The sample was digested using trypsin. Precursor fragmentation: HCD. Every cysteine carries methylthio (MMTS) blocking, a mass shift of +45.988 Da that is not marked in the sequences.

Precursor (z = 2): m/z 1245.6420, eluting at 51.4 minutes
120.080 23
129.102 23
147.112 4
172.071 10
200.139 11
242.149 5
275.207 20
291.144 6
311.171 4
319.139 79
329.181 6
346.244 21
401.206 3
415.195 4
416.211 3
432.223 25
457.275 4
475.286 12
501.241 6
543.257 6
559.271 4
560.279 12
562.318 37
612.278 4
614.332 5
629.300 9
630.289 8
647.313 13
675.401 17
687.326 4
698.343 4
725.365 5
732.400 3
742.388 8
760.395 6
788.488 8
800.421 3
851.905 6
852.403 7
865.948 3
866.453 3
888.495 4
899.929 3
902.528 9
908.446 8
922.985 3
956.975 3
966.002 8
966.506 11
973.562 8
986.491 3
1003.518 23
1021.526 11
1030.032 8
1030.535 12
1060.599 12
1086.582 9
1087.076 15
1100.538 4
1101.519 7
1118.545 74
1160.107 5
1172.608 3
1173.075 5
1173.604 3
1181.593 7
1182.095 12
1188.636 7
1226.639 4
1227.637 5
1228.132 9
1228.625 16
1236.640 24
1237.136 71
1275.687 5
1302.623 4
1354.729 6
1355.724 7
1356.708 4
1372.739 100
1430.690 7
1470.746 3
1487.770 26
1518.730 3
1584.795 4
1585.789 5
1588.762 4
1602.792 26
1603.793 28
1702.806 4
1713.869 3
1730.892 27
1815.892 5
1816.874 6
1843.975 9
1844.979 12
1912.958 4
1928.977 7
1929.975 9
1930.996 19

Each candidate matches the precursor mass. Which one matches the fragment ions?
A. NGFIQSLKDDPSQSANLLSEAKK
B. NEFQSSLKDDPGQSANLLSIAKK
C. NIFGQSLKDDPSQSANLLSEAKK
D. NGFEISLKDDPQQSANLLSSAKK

Answer: A
Matching b and y ions: 39 for A, 5 for B, 37 for C and 9 for D.

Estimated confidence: high, 99%
Interpreted peaks: 120.080 [imm(F)]; 129.102 [y1-H2O]; 147.112 [y1]; 172.071 [b2]; 200.139 [int(AK)]; 242.149 [int(IQ)]; 275.207 [y2]; 291.144 [a3]; 311.171 [int(IQS-H2O)]; 319.139 [b3]; 329.181 [int(IQS)]; 346.244 [y3]; 415.195 [b4-NH3]; 416.211 [int(SEAK)]; 432.223 [b4]; 457.275 [y4-H2O]; 475.286 [y4]; 543.257 [b5-NH3]; 560.279 [b5]; 562.318 [y5]; 629.300 [b6-H2O]; 630.289 [b6-NH3]; 647.313 [b6]; 675.401 [y6]; 732.400 [a7]; 742.388 [b7-H2O]; 760.395 [b7]; 788.488 [y7]; 851.905 [b16++]; 852.403 [b16++ isotope]; 865.948 [y16++]; 866.453 [y16++ isotope]; 888.495 [b8]; 899.929 [b17-NH3++]; 902.528 [y8]; 908.446 [b17++]; 966.002 [y18++]; 966.506 [y18++ isotope]; 973.562 [y9]; 986.491 [b9-NH3]; 1003.518 [b9]; 1021.526 [y19-NH3++]; 1030.032 [y19++]; 1030.535 [y19++ isotope]; 1060.599 [y10]; 1086.582 [y20++]; 1087.076 [y20++ isotope]; 1100.538 [b10-H2O]; 1101.519 [b10-NH3]; 1118.545 [b10]; 1160.107 [y21++]; 1236.640 [precursor-H2O++]; 1237.136 [precursor-NH3++]; 1275.687 [y12]; 1302.623 [b12]; 1354.729 [y13-H2O]; 1355.724 [y13-NH3]; 1372.739 [y13]; 1430.690 [b13]; 1470.746 [y14-NH3]; 1487.770 [y14]; 1584.795 [y15-H2O]; 1585.789 [y15-H2O isotope]; 1588.762 [b15]; 1602.792 [y15]; 1603.793 [y15 isotope]; 1702.806 [b16]; 1713.869 [y16-NH3]; 1730.892 [y16]; 1815.892 [b17]; 1843.975 [y17]; 1844.979 [y17 isotope]; 1928.977 [b18]; 1929.975 [b18 isotope]; 1930.996 [y18]